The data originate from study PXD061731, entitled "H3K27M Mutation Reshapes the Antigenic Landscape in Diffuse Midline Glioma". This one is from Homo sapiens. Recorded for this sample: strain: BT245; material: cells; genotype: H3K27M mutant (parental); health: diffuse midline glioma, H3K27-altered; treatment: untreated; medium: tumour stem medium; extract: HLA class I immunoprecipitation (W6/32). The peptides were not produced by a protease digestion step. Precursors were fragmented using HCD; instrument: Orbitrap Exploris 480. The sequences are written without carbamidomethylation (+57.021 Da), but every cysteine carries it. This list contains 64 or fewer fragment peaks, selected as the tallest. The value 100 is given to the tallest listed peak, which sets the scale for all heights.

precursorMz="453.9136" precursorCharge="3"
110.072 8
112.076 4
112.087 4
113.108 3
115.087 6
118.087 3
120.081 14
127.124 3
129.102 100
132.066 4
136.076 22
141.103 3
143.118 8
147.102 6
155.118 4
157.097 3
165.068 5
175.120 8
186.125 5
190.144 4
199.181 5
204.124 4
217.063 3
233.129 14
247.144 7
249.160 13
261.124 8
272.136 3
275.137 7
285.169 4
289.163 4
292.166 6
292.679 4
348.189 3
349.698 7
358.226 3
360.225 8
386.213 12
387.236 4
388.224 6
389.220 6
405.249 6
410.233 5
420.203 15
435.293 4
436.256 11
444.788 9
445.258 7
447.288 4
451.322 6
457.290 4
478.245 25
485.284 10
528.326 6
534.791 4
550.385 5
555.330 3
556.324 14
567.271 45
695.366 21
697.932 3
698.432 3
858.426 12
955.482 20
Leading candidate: KYIPYKFMNR (prob. 0.99)
Modifications: none
Elemental formula: C65H98N16O14S
Matched intensity: 40%
From protein: Dermatan-sulfate epimerase-like protein (DSEL, Q8IZU8)
Location: 610-619
Species: Homo sapiens
Measured neutral mass: 1358.719 Da
Order not shown by the fragments: K1-Y2
Peak annotations:
  175.120 y1
  289.163 y2
  420.203 y3
  567.271 y4
  695.366 y5
  348.189 y5(2+)
  858.426 y6
  955.482 y7
  478.245 y7(2+)
  534.791 y8(2+)
  292.166 b2
  405.249 b3
  272.136 y2-17
  275.137 b2-17
  387.236 b3-18
  388.224 b3-17
  389.220 internal PYK
  112.087 Imm-R-17
  120.081 Imm-F
  136.076 Imm-Y